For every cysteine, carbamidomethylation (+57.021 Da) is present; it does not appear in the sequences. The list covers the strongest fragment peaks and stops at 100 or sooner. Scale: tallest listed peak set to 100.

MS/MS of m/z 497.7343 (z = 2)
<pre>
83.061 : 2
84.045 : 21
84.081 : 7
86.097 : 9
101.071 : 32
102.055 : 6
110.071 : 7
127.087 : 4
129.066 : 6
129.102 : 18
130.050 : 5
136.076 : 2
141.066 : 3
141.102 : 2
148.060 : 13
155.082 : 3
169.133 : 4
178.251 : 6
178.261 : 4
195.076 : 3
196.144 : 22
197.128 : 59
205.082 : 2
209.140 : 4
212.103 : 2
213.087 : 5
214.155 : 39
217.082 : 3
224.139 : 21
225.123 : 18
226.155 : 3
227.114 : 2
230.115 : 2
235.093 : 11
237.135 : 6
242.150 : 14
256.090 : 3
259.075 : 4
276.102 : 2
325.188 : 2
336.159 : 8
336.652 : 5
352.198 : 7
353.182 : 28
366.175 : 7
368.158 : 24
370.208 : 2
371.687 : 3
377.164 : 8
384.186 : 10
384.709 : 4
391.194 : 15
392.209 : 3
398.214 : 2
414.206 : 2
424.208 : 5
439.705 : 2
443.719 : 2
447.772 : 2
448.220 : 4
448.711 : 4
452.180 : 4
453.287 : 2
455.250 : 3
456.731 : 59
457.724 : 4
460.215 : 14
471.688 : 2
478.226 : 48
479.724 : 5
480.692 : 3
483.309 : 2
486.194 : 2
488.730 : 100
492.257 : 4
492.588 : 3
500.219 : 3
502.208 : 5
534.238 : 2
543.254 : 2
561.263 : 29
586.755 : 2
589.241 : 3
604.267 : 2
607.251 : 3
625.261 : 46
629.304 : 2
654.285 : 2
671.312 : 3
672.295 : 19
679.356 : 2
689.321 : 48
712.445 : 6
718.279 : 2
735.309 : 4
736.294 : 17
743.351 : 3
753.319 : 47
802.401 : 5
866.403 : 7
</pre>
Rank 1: QLQM[+15.9949]SRSE (almost certain)
Molecular formula: C38H67N13O16S; Calculated monoisotopic mass: 993.4549 Da; Intensity explained: 63%; Bonds covered: 7 of 7; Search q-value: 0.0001; Source protein: Keratin, type I cytoskeletal 19 (KRT19, P08727); Measured neutral mass: 993.454 Da; Order not shown by the fragments: none
Explained peaks: 148.060: y1; 235.093: y2; 391.194: y3; 478.226: y4; 625.261: y5; 753.319: y6; 377.164: y6^2; 866.403: y7; 242.150: b2; 370.208: b3; 424.208: b7^2; 130.050: y1-H2O; 217.082: y2-H2O; 460.215: y4-H2O; 561.263: y5-CH4SO; 607.251: y5-H2O; 689.321: y6-CH4SO; 735.309: y6-H2O; 736.294: y6-NH3; 368.158: y6-H2O^2; 802.401: y7-CH4SO; 224.139: b2-H2O; 225.123: b2-NH3; 352.198: b3-H2O; 353.182: b3-NH3; 500.219: b4-NH3; 743.351: b6-NH3; 371.687: b6-H2O^2; 101.071: a1; 214.155: a2; 488.730: parent-H2O^2; 276.102: int. QM[+15.9949]; 84.045: imm E-H2O; 86.097: imm L/I; 102.055: imm E

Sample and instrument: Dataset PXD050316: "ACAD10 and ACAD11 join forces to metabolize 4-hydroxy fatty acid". organism=Homo sapiens. Experimental condition: material: cell lysate affinity pull-down; extract: anti-HA pull-down. Protein cleavage by Glu-C. Fragmentation by HCD; spectra measured on Orbitrap Fusion Lumos.